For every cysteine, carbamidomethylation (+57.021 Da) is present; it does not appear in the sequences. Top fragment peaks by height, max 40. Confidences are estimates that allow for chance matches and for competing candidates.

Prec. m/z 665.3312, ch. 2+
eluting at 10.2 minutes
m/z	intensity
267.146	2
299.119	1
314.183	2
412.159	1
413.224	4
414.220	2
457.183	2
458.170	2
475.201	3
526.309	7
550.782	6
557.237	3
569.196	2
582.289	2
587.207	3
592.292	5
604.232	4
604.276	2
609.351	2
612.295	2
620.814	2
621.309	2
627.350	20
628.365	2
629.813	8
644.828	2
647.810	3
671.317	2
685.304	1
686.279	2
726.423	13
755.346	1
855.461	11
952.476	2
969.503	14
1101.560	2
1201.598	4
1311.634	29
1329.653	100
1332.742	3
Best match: AGTMNEVTLHTR (secure, 99%)
Mods: none
Elemental formula: C54H92N18O19S
Calculated monoisotopic mass: 1328.6507 Da
Explained intensity: 77%
Taxon: Saccharomyces cerevisiae
Fragment assignments: y3 = 413.224, b5-H2O = 457.183, b5-NH3 = 458.170, b5 = 475.201, y4 = 526.309, y9^2+ = 550.782, b6-NH3 = 587.207, y10-H2O^2+ = 592.292, b6 = 604.232, y5-H2O = 609.351, y11-H2O^2+ = 620.814, y11-NH3^2+ = 621.309, y5 = 627.350, y11^2+ = 629.813, b7-H2O = 685.304, b7-NH3 = 686.279, y6 = 726.423, y7 = 855.461, y8-NH3 = 952.476, y8 = 969.503, y10 = 1201.598, precursor = 1329.653

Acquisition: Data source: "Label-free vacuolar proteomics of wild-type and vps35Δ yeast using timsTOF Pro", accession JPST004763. Taxon: Saccharomyces cerevisiae. Vacuoles were isolated from wild-type and vps35 deletion Saccharomyces cerevisiae grown to stationary phase and analysed by label-free proteomics. The aim was to identify retromer cargoes that accumulate in vacuoles when the retromer subunit Vps35 is missing. Experimental condition: strain: BY4741; material: isolated vacuoles; genotype: vps35 deletion; time: stationary phase. Protease for the digest: trypsin. Source instrument: timsTOF Pro.